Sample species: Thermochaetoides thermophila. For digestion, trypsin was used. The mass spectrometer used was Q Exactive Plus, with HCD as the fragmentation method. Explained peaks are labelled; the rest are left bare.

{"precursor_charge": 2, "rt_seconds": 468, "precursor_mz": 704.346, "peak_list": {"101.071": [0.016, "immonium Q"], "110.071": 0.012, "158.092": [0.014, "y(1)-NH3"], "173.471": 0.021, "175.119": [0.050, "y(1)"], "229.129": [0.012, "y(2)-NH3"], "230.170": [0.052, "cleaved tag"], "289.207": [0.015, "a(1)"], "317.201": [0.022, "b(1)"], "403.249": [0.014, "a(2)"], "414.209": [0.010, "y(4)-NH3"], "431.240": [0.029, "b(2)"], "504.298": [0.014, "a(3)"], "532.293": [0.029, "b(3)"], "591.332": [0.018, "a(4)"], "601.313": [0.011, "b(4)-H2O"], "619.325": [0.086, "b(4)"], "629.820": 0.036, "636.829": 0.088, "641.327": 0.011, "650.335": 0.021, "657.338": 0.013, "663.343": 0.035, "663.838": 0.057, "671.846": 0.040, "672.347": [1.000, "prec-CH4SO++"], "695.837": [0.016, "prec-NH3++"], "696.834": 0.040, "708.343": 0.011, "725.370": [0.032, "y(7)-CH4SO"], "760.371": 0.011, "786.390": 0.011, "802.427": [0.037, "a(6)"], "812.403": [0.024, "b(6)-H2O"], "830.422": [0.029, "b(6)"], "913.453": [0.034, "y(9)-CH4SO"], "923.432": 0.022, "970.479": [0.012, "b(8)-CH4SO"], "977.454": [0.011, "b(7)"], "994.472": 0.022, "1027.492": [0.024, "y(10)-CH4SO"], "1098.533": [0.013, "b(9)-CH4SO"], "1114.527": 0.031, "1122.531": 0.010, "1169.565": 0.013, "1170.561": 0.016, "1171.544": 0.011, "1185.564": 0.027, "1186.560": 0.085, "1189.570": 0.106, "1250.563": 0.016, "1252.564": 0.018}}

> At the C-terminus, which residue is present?
R, that is, arginine.

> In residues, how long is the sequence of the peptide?
Residue count: 11.

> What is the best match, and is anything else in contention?
- (+229.16)-SNTSPNM(+15.99)GQAR (confidence 0.99)